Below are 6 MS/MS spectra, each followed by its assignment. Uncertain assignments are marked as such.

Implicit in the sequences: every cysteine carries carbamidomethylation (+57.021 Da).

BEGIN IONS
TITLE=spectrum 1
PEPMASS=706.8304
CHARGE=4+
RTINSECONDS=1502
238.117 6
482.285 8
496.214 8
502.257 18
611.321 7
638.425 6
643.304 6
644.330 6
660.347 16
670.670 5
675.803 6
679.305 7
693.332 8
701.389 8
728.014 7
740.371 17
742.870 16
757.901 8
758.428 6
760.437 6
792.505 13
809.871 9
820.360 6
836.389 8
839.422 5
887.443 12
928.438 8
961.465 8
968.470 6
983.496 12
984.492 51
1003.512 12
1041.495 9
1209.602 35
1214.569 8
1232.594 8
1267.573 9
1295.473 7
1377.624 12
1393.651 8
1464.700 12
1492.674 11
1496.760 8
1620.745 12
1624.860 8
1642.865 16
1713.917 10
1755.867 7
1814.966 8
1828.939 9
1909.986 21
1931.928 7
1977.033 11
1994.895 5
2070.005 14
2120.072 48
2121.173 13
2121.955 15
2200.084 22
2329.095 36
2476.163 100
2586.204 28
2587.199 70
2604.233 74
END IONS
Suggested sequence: GYQFEEENPLRDHPQPFEEGLHR (confidence 90%)
Explained peaks:
mz,ion
482.285,y4
496.214,b4
611.321,y5
740.371,y6
887.443,y7
984.492,y8
1209.602,y10
2200.084,y18
2329.095,y19
2476.163,y20
2586.204,y21-H2O
2587.199,y21-NH3
2604.233,y21

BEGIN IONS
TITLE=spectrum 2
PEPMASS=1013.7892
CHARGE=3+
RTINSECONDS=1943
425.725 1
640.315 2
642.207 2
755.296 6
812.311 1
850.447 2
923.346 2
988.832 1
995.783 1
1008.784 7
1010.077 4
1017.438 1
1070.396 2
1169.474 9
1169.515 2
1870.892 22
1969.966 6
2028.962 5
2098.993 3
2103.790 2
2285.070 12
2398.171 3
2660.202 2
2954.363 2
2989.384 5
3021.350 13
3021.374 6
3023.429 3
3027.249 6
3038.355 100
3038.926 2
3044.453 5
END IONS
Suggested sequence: SYEDM[Oxidation]IGEEVPPDQYYWAPLAQHER (confidence 90%)
Explained peaks:
mz,ion
425.725,y7 2+
640.315,y5
642.207,b5
755.296,b6
812.311,b7
850.447,y7
923.346,b8-H2O
1070.396,b9
1169.474,b10
1870.892,y15
1969.966,y16
2098.993,y17
2285.070,y19
2398.171,y20
2660.202,y22

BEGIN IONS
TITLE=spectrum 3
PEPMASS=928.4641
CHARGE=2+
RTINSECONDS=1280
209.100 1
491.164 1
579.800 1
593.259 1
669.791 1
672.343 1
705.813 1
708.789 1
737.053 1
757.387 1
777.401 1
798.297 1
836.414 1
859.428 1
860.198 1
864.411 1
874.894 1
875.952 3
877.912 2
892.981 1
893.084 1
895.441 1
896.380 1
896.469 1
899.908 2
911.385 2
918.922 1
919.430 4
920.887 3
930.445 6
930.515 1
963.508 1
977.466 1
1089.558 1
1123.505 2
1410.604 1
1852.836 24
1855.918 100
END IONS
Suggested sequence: KYGGISTASVDFEQPTR (confidence 60%)
Explained peaks:
mz,ion
777.401,y6
864.411,y16 2+
1855.918,precursor

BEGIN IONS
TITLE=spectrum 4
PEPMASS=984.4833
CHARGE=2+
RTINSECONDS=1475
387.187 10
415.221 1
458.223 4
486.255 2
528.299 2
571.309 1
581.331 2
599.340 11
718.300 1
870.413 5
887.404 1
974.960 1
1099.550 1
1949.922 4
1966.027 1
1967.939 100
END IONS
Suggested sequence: GKTDSNDLGPLPPGWEER (confidence 60%)
Explained peaks:
mz,ion
718.300,b7
870.413,y7
1967.939,precursor

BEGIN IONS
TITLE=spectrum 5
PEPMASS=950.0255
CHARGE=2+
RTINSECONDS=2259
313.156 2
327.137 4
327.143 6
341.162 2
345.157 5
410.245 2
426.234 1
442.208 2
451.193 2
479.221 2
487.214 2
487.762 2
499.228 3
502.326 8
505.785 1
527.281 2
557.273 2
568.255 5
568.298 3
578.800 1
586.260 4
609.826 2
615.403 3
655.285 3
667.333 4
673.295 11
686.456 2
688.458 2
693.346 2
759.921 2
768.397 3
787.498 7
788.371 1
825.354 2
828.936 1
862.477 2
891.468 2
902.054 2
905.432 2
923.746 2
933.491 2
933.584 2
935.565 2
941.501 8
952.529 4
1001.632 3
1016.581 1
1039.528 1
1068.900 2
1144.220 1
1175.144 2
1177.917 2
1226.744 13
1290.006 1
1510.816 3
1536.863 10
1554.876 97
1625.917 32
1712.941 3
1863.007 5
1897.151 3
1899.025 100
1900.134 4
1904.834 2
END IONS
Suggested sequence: WSAPGSSPQLTTAILEIK (confidence 99%)
Explained peaks:
mz,ion
327.143,b3-H2O
345.157,b3
426.234,int SPQL
442.208,b4
499.228,b5
502.326,y4
568.255,b6-H2O
586.260,b6
615.403,y5
655.285,b7-H2O
673.295,b7
686.456,y6
787.498,y7
941.501,precursor-NH3 2+
1001.632,y9
1226.744,y11
1510.816,b15
1536.863,y15-H2O
1554.876,y15
1625.917,y16
1712.941,y17
1899.025,precursor

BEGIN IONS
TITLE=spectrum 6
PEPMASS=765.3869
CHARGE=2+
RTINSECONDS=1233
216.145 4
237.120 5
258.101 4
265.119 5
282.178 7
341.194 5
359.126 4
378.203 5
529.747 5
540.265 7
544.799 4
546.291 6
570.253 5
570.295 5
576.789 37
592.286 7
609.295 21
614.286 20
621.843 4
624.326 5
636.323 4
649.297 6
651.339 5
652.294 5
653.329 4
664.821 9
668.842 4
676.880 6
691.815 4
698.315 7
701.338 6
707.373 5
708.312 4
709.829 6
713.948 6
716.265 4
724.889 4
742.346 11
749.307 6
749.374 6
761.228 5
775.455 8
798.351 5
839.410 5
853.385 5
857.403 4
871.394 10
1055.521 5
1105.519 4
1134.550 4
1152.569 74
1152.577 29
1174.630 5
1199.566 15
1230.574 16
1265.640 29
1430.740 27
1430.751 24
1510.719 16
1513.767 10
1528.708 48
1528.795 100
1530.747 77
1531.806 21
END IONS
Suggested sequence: TYIPALEQSADGHK (confidence 99%)
Explained peaks:
mz,ion
237.120,a2
265.119,b2
341.194,y3
378.203,b3
546.291,b5
576.789,y11 2+
614.286,y6
624.326,y12-H2O 2+
742.346,y7
853.385,y8-H2O
871.394,y8
1055.521,y10
1134.550,y11-H2O
1152.569,y11
1265.640,y12

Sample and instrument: Sample origin: Mus musculus. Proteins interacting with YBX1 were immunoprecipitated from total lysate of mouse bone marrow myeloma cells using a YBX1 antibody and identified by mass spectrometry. Proteins were digested with trypsin. The mass spectrometer used was Q Exactive HF, with CID as the fragmentation method.